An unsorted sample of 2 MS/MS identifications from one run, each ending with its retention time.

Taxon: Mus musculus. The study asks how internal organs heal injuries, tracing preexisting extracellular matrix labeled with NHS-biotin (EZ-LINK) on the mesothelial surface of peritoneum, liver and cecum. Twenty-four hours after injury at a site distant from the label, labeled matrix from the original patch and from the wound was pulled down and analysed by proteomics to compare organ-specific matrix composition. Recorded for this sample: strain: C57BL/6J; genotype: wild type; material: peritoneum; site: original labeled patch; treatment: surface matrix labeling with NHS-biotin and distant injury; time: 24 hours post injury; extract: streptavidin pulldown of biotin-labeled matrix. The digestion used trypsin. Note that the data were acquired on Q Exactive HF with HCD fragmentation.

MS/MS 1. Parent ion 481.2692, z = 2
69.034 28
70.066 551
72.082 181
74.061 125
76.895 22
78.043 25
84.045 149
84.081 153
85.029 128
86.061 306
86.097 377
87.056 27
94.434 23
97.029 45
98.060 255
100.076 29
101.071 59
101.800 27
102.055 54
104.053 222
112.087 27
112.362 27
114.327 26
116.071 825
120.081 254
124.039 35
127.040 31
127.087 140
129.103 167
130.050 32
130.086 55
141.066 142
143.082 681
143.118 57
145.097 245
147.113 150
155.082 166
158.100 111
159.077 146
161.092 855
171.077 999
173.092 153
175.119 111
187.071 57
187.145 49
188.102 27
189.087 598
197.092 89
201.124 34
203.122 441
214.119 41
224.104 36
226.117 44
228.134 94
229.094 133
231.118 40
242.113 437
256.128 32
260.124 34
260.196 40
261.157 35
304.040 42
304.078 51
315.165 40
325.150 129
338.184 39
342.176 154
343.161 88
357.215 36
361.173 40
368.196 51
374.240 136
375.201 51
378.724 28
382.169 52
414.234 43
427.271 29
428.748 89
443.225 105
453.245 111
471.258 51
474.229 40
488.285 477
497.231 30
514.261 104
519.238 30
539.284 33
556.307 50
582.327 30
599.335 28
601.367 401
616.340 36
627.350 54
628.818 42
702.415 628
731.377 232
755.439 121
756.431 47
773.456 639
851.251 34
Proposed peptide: STATINNIK
P(correct): 0.99
Fragment annotation: 74.061 (immonium T), 84.081 (immonium K-NH3), 86.097 (immonium L/I), 87.056 (immonium N), 129.103 (y1-H2O), 130.086 (y1-NH3), 145.097 (TA-CO internal), 147.113 (y1), 155.082 (TA-H2O internal), 161.092 (a2), 171.077 (b2-H2O), 173.092 (TA internal), 189.087 (b2), 228.134 (IN internal), 229.094 (NN internal), 242.113 (b3-H2O), 260.124 (b3), 260.196 (y2), 342.176 (INN internal), 343.161 (b4-H2O), 357.215 (y3-NH3), 361.173 (b4), 374.240 (y3), 428.748 (y8-H2O(2+)), 443.225 (TINN internal), 471.258 (y4-NH3), 488.285 (y4), 601.367 (y5), 702.415 (y6), 755.439 (y7-H2O), 756.431 (y7-NH3), 773.456 (y7)
RT: 29.8 min

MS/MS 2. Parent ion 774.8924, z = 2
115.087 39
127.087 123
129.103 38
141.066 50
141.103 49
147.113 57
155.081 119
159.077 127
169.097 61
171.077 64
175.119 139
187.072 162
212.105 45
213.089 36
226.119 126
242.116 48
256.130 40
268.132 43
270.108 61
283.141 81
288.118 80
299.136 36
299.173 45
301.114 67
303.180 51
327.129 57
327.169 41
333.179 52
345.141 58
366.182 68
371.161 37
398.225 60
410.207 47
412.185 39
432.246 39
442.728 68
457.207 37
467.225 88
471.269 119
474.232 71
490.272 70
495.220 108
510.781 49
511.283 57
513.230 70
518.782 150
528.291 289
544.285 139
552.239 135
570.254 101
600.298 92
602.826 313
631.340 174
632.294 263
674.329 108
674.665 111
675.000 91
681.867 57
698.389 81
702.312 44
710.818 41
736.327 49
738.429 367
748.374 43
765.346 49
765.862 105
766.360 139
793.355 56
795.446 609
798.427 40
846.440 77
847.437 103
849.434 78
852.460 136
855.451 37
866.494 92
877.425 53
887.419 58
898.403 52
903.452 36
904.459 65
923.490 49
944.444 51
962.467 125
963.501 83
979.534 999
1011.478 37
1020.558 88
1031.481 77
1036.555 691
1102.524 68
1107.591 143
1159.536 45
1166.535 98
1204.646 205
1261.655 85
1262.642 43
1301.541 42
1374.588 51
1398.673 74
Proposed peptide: GETGPAGP(ox)AGPIGPAGAR
P(correct): 0.90
Fragment annotation: 127.087 (GP-CO internal), 141.103 (PA-CO internal), 155.081 (GP internal), 159.077 (a2), 169.097 (PA internal), 171.077 (GP(ox) internal), 175.119 (y1), 187.072 (b2), 226.119 (GPA internal), 242.116 (AGP(ox) internal), 256.130 (TGP internal), 270.108 (b3-H2O), 283.141 (GPAG internal), 288.118 (b3), 299.136 (GP(ox)AG internal), 303.180 (y3), 327.129 (b4-H2O), 327.169 (TGPA internal), 345.141 (b4), 398.225 (y9(2+)), 410.207 (PAGP(ox)A internal), 467.225 (PAGP(ox)AG internal), 471.269 (y5), 490.272 (y11(2+)), 495.220 (b6-H2O), 513.230 (b6), 518.782 (y12(2+)), 528.291 (y6), 552.239 (b7-H2O), 570.254 (b7), 602.826 (y14(2+)), 631.340 (y15(2+)), 681.867 (y16(2+)), 736.327 (b9-H2O), 738.429 (y8), 793.355 (b10-H2O), 795.446 (y9), 866.494 (y10), 979.534 (y11), 1036.555 (y12), 1107.591 (y13), 1204.646 (y14), 1261.655 (y15)
RT: 39.1 min